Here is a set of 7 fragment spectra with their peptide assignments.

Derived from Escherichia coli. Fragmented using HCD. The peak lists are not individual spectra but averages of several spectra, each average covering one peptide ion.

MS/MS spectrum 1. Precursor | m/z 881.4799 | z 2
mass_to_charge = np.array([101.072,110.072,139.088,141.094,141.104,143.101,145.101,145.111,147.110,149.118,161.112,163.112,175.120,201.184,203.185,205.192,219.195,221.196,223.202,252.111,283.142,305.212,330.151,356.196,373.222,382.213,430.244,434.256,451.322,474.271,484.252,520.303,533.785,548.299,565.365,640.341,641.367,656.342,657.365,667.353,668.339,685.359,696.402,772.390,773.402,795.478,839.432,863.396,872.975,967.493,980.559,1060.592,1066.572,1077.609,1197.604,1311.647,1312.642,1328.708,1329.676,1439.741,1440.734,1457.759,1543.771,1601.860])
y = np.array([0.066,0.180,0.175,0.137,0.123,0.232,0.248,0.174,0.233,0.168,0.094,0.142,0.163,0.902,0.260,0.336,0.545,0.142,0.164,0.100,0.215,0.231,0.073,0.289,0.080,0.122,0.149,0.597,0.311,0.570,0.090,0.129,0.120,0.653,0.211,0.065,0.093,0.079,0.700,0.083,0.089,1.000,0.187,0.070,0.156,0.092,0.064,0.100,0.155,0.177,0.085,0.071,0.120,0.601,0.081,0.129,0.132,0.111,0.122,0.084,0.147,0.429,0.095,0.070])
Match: (itraq8)-ENHPGQVMNK(itraq8)
Confidence: secure
Explained intensity: 50%
Bonds covered: 9 of 9
Ions assigned: 685.36 is b3+ | 657.37 is a3+ | 548.30 is b2+ | 1077.61 is y7+ | 434.26 is b1+ | 451.32 is y1+ | 305.21 is whole tag | 283.14 is internal-PGQ | 565.37 is y2+ | 696.40 is y3+ | 110.07 is immonium H | 967.49 is b6+ | 872.98 is parent-NH3++ | 1312.64 is b9+ M+1 | 520.30 is a2+ | 1311.65 is b9+ | 382.21 is internal-PGQV | 1066.57 is b7+ | 533.79 is b7++ | 1328.71 is y9+ | 252.11 is internal-NH | 795.48 is y4+ | 484.25 is b6++ | 668.34 is b3-NH3+ | 980.56 is y6+ | 667.35 is b3-H2O+ | 1197.60 is b8+ | 1060.59 is y7-NH3+ | 101.07 is immonium Q | 839.43 is b5+

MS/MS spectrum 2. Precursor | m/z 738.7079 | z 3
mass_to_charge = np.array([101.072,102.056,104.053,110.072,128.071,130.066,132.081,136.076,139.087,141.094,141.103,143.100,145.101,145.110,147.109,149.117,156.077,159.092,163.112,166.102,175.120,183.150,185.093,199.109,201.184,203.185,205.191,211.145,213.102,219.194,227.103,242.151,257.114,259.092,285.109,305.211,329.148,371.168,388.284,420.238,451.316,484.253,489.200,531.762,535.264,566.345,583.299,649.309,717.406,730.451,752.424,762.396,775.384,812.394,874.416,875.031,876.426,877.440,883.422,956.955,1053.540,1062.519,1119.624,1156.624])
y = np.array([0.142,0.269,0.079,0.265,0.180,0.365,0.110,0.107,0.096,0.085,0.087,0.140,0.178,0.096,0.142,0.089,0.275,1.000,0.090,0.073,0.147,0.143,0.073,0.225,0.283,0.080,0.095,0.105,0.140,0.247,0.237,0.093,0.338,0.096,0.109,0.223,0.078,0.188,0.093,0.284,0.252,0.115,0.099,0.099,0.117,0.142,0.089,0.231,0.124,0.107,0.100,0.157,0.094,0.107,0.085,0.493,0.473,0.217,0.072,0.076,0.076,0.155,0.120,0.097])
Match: (itraq8)-DDNLNWVLQAEQLGTGH
Confidence: secure
Explained intensity: 42%
Bonds covered: 12 of 16
Ions assigned: 159.09 is immonium W | 876.43 is b5+ | 420.24 is b1+ | 156.08 is y1+ | 102.06 is immonium E | 110.07 is immonium H | 649.31 is b3+ | 305.21 is whole tag | 877.44 is b5+ M+1 | 371.17 is y4+ | 762.40 is b4+ | 1062.52 is b6+ | 101.07 is immonium Q | 213.10 is y2+ | 535.26 is b2+ | 484.25 is y5+ | 812.39 is y8+ | 329.15 is internal-QAE | 1053.54 is y10+

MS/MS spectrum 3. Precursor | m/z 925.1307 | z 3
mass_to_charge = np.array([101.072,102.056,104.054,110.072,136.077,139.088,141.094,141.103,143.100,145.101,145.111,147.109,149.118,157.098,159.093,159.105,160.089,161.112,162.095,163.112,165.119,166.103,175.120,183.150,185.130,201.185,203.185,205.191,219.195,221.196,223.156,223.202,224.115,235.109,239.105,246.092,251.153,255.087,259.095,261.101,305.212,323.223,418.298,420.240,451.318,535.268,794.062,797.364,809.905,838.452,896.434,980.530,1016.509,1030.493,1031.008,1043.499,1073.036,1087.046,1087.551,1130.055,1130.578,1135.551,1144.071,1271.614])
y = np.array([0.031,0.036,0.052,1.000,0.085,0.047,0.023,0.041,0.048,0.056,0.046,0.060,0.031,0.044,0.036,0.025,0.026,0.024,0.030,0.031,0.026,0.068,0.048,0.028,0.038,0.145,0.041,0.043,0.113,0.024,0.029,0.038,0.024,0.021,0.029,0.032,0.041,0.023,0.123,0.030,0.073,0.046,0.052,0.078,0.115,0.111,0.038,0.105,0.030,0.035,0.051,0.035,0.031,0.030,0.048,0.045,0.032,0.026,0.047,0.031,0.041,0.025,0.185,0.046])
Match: (itraq8)-DDFDVFIDFTRPEGTLNHLAF
Confidence: probable
Explained intensity: 49%
Bonds covered: 9 of 20
Ions assigned: 110.07 is immonium H | 1144.07 is b17++ | 535.27 is b2+ | 797.36 is b4+ | 420.24 is b1+ | 305.21 is whole tag | 896.43 is b5+ | 1031.01 is b15++ M+1 | 1087.55 is b16++ M+1 | 1271.61 is b8+ | 1043.50 is b6+ | 251.15 is internal-HL | 185.13 is internal-LA | 102.06 is immonium E | 1030.49 is b15++ | 223.16 is internal-HL-CO | 1087.05 is b16++ | 1135.55 is b17-NH3++

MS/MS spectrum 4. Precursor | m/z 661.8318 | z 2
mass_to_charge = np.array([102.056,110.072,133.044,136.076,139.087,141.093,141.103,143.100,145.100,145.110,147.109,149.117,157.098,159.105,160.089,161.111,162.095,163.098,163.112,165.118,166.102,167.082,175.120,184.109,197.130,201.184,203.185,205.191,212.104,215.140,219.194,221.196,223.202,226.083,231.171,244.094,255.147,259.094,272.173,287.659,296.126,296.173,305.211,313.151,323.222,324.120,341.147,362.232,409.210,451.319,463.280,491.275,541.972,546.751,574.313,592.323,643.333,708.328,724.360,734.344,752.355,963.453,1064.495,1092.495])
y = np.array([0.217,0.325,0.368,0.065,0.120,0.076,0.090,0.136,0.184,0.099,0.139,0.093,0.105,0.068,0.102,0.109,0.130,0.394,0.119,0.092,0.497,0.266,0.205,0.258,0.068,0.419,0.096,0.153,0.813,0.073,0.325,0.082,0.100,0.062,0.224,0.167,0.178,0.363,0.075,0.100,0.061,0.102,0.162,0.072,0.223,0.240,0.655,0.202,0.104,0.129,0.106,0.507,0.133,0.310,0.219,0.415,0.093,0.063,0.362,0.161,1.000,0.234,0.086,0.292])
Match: (itraq8)-GETC(cam)PNELV
Confidence: secure
Explained intensity: 39%
Bonds covered: 6 of 8
Ions assigned: 752.36 is b4+ | 341.15 is internal-PNE | 491.28 is b2+ | 592.32 is b3+ | 133.04 is immonium C(cam) | 724.36 is a4+ | 1092.50 is b7+ | 963.45 is b6+ | 231.17 is y2+ | 574.31 is b3-H2O+ | 102.06 is immonium E | 362.23 is b1+ | 305.21 is whole tag | 734.34 is b4-H2O+ | 463.28 is a2+ | 1064.50 is a7+

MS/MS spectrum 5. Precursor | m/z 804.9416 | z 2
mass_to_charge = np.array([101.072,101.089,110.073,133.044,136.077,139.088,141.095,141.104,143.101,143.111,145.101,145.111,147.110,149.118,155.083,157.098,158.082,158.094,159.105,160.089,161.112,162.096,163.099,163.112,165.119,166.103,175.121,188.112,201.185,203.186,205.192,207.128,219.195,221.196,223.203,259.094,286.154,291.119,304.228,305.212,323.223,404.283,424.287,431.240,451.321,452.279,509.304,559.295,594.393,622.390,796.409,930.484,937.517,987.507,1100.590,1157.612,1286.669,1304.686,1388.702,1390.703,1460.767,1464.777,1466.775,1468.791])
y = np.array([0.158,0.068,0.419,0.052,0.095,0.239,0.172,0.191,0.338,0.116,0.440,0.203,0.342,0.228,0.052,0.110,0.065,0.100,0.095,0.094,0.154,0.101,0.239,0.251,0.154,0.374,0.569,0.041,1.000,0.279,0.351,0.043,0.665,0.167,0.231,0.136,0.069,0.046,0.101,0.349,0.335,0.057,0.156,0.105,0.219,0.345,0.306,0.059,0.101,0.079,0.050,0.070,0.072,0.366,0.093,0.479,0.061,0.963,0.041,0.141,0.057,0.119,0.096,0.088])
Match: (itraq8)-FGIGGSNLQGAQR
Confidence: secure
Explained intensity: 26%
Bonds covered: 8 of 12
Ions assigned: 175.12 is y1+ | 1157.61 is y12+ | 987.51 is y10+ | 305.21 is whole tag | 452.28 is b1+ | 509.30 is b2+ | 101.07 is immonium Q | 424.29 is a1+ | 431.24 is y4+ | 594.39 is a3+ | 158.09 is y1-NH3+ | 1100.59 is y11+ | 622.39 is b3+ | 937.52 is b7+ | 930.48 is y9+ | 286.15 is y2-NH3+ | 559.30 is y5+

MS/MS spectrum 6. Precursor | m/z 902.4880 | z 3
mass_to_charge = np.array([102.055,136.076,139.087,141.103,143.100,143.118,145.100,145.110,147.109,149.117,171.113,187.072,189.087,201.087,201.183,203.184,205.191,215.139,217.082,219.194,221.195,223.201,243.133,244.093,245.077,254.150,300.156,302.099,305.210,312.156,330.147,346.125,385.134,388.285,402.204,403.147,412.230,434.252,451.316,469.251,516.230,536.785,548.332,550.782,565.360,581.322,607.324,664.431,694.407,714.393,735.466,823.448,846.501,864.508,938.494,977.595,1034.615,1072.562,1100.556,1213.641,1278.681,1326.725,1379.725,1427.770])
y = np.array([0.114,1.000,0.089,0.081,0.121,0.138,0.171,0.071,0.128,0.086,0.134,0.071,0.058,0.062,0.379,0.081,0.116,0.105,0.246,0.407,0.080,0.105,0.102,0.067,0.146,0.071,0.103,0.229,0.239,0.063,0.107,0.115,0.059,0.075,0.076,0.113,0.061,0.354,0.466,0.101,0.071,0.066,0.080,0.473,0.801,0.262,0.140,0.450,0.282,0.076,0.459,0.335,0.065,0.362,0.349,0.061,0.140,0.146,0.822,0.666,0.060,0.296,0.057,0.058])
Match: (itraq8)-EFLENYLLTDEGLEAVNK(itraq8)
Confidence: secure
Explained intensity: 71%
Bonds covered: 15 of 17
Ions assigned: 136.08 is immonium Y | 1100.56 is b6+ | 565.36 is y2+ | 1213.64 is b7+ | 451.32 is y1+ | 735.47 is y4+ | 664.43 is y3+ | 864.51 is y5+ | 434.25 is b1+ | 823.45 is b4+ | 1326.73 is b8+ | 694.41 is b3+ | 581.32 is b2+ | 217.08 is internal-TD | 305.21 is whole tag | 302.10 is internal-DEG | 245.08 is internal-DE | 1072.56 is a6+ | 1034.62 is y7+ | 143.12 is internal-GL-CO | 171.11 is internal-GL | 346.13 is internal-TDE | 102.06 is immonium E | 403.15 is internal-TDEG | 215.14 is internal-LT | 300.16 is internal-EGL | 243.13 is internal-LE | 548.33 is y2-NH3+ | 187.07 is internal-EG | 244.09 is internal-EN | 846.50 is y5-H2O+ | 201.09 is internal-EA | 977.60 is y6+ | 1278.68 is y9+ | 189.09 is internal-TD-CO | 1427.77 is b9+ | 1379.73 is y10+

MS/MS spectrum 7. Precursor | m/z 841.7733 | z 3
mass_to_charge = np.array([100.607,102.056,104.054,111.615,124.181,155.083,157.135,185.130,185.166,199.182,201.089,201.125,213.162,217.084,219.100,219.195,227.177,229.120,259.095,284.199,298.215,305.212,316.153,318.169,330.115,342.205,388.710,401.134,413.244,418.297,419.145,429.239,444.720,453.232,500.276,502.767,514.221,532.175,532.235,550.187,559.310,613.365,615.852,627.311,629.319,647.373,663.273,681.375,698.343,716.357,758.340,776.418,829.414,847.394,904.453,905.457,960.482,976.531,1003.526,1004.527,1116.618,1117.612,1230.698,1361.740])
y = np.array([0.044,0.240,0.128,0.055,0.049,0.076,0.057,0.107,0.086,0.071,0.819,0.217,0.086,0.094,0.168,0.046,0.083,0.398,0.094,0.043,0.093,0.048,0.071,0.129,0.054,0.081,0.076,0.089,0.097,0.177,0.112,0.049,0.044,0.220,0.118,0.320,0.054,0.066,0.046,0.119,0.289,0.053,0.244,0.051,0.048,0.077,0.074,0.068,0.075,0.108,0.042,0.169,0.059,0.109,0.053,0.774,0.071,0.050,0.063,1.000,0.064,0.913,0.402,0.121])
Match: (itraq8)-IDNEEVLIM(ox)SESDILAIVEA
Confidence: probable
Explained intensity: 69%
Bonds covered: 9 of 19
Ions assigned: 1004.53 is b6+ | 1117.61 is b7+ | 201.09 is y2-H2O+ | 905.46 is b5+ | 1230.70 is b8+ | 229.12 is internal-EV | 102.06 is immonium E | 201.13 is internal-EV-CO | 418.30 is b1+ | 776.42 is b4+ | 219.10 is y2+ | 318.17 is y3+ | 104.05 is immonium M | 419.15 is internal-SESD | 185.13 is internal-LA | 413.24 is y4-H2O+ | 259.10 is internal-EE | 217.08 is internal-SE | 298.22 is internal-ILA | 213.16 is internal-VL | 185.17 is internal-VL-CO | 227.18 is internal-LI | 342.21 is internal-EVL | 647.37 is b3+ | 316.15 is internal-SDI | 199.18 is internal-LI-CO | 157.14 is internal-LA-CO | 976.53 is a6+ | 429.24 is internal-SDIL | 305.21 is whole tag | 284.20 is internal-AIV